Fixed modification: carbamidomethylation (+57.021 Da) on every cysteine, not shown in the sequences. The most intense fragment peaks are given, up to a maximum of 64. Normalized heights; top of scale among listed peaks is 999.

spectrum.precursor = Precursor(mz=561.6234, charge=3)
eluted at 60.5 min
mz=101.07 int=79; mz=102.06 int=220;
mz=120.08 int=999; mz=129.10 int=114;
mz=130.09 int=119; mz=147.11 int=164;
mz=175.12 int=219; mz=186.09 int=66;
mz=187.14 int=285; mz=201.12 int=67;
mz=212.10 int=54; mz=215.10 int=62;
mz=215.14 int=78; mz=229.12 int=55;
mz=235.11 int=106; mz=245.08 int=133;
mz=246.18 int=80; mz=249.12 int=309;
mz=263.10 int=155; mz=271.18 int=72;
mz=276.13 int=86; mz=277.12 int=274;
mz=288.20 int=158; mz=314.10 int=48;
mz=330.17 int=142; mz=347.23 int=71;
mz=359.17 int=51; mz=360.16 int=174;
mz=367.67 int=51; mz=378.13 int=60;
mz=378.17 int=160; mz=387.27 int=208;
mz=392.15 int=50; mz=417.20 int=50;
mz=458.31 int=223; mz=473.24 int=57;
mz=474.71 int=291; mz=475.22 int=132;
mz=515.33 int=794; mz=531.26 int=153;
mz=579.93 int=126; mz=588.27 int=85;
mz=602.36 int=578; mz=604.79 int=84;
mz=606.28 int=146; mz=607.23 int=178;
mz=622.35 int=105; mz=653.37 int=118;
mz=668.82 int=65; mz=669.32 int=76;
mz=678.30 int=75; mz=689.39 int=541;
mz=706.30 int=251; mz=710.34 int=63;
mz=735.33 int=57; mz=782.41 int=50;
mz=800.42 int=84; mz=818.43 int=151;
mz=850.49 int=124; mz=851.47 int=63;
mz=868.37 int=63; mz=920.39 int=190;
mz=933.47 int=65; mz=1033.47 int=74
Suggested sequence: M[Oxidation]RYE[Dehydrated]GVVDIFQTVK
Match confidence: 80%
Other contenders: M[Oxidation]RYEGVVD[Dehydrated]IFQTVK [5%]
Neutral mass: 1681.848 Da
Annotation, assuming the first: 101.07 = imm Q; 120.08 = imm F; 129.10 = y1-H2O; 130.09 = y1-NH3; 147.11 = y1; 246.18 = y2; 347.23 = y3; 367.67 = b6++; 417.20 = b7++; 474.71 = b8++; 531.26 = b9++; 604.79 = b10++; 622.35 = y5; 668.82 = b11++; 669.32 = b11++ isotope; 710.34 = b12-H2O++

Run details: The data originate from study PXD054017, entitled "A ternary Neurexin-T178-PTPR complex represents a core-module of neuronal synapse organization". Organisms in this study: Mus musculus and Rattus norvegicus. Sample details: genotype: T178B knockdown (shRNA); treatment: affinity purification with anti-PTPRS; method: Q Exactive HF-X, HCD top25. Peptides were produced with trypsin as the protease.